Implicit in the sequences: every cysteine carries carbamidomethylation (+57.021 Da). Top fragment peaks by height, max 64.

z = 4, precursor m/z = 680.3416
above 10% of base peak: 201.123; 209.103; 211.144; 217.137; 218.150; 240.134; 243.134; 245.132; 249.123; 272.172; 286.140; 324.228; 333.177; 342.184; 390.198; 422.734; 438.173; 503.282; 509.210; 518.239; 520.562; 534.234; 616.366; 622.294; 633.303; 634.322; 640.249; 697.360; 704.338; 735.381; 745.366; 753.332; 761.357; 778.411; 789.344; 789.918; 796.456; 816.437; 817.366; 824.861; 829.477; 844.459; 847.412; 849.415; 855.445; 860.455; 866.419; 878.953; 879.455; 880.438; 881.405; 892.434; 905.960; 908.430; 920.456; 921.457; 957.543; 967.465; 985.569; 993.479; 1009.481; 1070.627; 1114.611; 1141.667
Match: TRM(ox)EVAGFTMGGADHAIIPIMLGDAK
Confidence: 0.99
Explained intensity: 61% | Bonds covered: 16 of 25 | Protein match: 2-amino-3-ketobutyrate coenzyme A ligase (kbl, B6ESA3) | Location: 311-336 | Organism: Aliivibrio salmonicida | Observed mass: 2717.337 Da | Order not fixed by the main ion series: T1-E4, G11-H15, P19-I20, A25-K26
Fragment matches: y2-NH3 (201.123) | int. HA (209.103) | int. IP (211.144) | int. IM-CO (217.137) | y2 (218.150) | int. IM (245.132) | int. FT (249.123) | int. LGD (286.140) | int. IIP (324.228) | y3 (333.177) | int. PIM (342.184) | y4 (390.198) | y8++ (422.734) | y5 (503.282) | b4 (534.234) | b5 (633.303) | y6 (634.322) | b7-CH4SO (697.360) | b6 (704.338) | b7 (761.357) | b15++ (789.344) | y16++ (789.918) | b16++ (824.861) | y8 (844.459) | y17++ (855.445) | a8 (880.438) | b17++ (881.405) | y18++ (905.960) | b8 (908.430) | y9 (957.543) | b9 (1009.481) | y10 (1070.627) | y11 (1141.667)

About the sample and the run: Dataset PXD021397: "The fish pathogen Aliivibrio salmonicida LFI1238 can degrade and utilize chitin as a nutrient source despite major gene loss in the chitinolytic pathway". The sample derives from Aliivibrio salmonicida LFI1238. Sample details: strain: LFI1238; medium: minimal medium with 1% beta-chitin as sole carbon source; time: mid-exponential phase. The peptides result from digestion with trypsin. The spectra come from Q Exactive, and fragmentation was by HCD.